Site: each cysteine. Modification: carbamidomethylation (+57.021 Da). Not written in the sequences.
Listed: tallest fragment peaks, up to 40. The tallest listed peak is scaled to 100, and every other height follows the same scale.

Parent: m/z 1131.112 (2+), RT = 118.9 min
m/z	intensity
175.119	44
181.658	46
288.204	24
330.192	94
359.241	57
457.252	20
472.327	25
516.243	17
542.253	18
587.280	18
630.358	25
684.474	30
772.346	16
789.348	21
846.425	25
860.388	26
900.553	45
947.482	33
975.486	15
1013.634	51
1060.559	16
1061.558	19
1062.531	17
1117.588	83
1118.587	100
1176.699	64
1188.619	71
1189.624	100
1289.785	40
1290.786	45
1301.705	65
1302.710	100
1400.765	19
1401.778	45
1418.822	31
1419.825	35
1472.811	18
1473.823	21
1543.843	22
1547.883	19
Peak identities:
175.119	y1
288.204	y2
472.327	y4
516.243	b5
587.280	b6
684.474	y6
900.553	y8
1013.634	y9
1176.699	y10
1289.785	y11
1290.786	y11+i
1418.822	y12
1419.825	y12+i
Rank 1: LSSNNAQQELYLTDVIAILR
Assignment confidence: 0.98
Modifications: none
Calculated monoisotopic mass: 2260.2063 Da
Cleavages seen: 11 of 19
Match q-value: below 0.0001
Protein match: Bifunctional protein GlmU (glmU, P9WMN3)
Location: 199-218
Organism: Mycobacterium tuberculosis
Likely also present: ASGEMLEAAVIAGLTSEGVDALR (2+, m/z 1130.57): y3 359.241, y6 630.358, b8 789.348, b9 860.388, y9 947.482, y10 1060.559, y11 1117.588, y12 1188.619, y13 1301.705

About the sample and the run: The sample material stems from Mycobacterium tuberculosis H37Rv. Protein digestion was performed with trypsin. The peptides were measured on Orbitrap Eclipse.